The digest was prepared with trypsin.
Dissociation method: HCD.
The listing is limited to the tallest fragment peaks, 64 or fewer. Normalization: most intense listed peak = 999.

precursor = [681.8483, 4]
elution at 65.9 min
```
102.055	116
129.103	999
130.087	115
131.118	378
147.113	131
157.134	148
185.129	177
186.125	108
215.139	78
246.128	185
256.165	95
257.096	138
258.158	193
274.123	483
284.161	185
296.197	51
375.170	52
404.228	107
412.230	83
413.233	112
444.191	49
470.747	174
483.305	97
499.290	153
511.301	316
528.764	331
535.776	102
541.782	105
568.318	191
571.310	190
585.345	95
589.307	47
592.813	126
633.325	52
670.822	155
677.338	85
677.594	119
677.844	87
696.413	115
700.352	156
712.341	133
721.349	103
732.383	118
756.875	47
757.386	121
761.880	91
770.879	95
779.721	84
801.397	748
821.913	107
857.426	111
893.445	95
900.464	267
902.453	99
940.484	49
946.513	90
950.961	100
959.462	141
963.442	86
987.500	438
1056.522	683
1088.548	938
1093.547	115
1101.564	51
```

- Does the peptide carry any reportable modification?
  No, none to report.

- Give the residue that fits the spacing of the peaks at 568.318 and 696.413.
  Difference 128.095, in line with lysine (K) (residue mass 128.095).

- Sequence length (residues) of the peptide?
  Residue count: 26.

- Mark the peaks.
  - immonium E, 102.055
- y1-H2O, 129.103
- y1-NH3, 130.087
- y1, 147.113
- b2, 258.158
- b8-H2O^2, 404.228
- b4, 412.230
- b8^2, 413.233
- b9^2, 470.747
- a5, 483.305
- b5, 511.301
- y10^2, 528.764
- b11^2, 541.782
- b6, 568.318
- b17^3, 589.307
- y11^2, 592.813
- b13^2, 670.822
- parent-H2O^4, 677.338
- parent-NH3^4, 677.594
- parent-NH3^4 13C, 677.844
- b7, 696.413
- b14-H2O^2, 712.341
- b14^2, 721.349
- y14^2, 757.386
- b15-H2O^2, 761.880
- b15^2, 770.879
- y15^2, 821.913
- y16^2, 857.426
- y8, 902.453
- b9, 940.484
- y9, 959.462
- y10, 1056.522

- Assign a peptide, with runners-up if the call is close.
  - RTPGVGKEDAAEETVKPGPEEGTLEK [99%]

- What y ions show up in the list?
  y1, y8, y9, y10, y11, y14, y15 and y16.

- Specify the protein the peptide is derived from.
  Microtubule-associated protein 1A (MAP1A, P78559), residues 1035 to 1060.

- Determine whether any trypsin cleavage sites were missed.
  2; cleavage was missed after R1 and K7.

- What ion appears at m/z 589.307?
  At m/z 589.307 the ion is b17^3, which denotes the first 17 residues (RTPGVGKEDAAEETVKP), charge 3+.